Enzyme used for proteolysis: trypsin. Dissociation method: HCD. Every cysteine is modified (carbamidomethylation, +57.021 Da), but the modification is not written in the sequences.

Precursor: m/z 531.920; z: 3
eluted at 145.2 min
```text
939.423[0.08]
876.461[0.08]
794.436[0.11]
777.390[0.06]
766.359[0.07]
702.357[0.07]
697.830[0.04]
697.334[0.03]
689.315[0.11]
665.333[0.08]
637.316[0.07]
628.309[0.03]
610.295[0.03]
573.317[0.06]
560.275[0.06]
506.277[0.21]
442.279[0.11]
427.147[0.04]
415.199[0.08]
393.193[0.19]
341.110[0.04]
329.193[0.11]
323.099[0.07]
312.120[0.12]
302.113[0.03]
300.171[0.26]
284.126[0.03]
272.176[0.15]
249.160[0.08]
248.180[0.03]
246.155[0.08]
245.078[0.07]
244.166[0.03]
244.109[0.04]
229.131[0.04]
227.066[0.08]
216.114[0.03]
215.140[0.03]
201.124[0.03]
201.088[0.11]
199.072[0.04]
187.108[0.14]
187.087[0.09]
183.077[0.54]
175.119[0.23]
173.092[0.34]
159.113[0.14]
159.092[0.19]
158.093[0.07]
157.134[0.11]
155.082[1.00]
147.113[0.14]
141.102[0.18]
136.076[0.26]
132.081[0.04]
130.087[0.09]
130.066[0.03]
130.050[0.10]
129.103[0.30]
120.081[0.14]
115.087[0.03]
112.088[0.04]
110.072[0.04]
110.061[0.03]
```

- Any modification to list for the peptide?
  Yes. Reportable: oxidation on M11.

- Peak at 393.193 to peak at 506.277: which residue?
  A difference of 113.084 is observed; it matches leucine or isoleucine (L/I), residue mass 113.084.

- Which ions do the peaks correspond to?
  immonium R-NH3: 112.088
y1-NH3: 158.093
a2: 173.092
y1: 175.119
b2-H2O: 183.077
b2: 201.088
y2-NH3: 229.131
y2: 246.155
b3-H2O: 312.120
y3-CH4SO: 329.193
y3: 393.193
b4-H2O: 427.147
y4-CH4SO: 442.279
y4: 506.277
y5-CH4SO: 573.317
y5: 637.316
y11-CH4SO++: 665.333
y11++: 697.334
y11++ M+1: 697.830
y6-CH4SO: 702.357
y6: 766.359
b8-H2O: 939.423

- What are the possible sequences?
  - EAEDNIREMLM(+15.99)AR: almost certain, 99%

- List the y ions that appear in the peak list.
  y1, y2, y3, y4, y5, y6 and y11.

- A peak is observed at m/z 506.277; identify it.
  The signal at m/z 506.277 corresponds to y4, namely the last 4 residues (LMAR), charge 1+.

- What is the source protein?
  Prefoldin subunit 1 (PFDN1, O60925), residues 107 to 119.